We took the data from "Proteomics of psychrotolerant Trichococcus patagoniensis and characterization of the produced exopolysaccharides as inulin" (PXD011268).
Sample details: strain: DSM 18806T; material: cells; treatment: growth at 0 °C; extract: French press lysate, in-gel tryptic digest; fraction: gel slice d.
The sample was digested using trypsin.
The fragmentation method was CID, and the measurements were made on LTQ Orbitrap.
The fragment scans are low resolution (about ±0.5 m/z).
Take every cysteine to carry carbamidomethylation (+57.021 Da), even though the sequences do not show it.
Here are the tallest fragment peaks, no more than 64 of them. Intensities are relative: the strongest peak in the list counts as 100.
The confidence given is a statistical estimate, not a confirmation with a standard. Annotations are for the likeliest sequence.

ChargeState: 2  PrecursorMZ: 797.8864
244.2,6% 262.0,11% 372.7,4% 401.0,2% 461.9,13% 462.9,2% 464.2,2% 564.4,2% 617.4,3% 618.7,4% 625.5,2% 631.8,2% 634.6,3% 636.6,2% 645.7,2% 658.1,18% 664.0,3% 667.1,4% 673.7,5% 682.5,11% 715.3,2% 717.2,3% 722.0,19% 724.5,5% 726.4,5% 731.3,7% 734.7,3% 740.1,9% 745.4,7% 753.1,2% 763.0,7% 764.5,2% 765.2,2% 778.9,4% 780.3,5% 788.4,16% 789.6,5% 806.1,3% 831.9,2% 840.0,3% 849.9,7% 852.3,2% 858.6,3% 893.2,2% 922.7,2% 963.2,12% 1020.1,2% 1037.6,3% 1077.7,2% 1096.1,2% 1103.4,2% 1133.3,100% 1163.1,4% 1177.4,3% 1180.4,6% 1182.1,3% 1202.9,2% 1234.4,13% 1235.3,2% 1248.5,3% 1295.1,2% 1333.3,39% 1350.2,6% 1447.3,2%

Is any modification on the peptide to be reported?
Negative.

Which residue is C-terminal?
Aspartate [D].

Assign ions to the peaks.
1133.3,b11
1333.3,b13
658.1,b13-H2O++
1234.4,b12
461.9,y4
963.2,b9
262.0,y2
682.5,y13++
763.0,y7
717.2,a7
1020.1,b10
462.9,y4 isotope

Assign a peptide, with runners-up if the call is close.
MVEGTARSMGITVQD
Match probability: 99%

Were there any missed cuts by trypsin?
Yes: after R7 (1 in all).

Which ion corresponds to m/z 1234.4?
What appears at m/z 1234.4 is b12, namely the first 12 residues (MVEGTARSMGIT), charge 1+.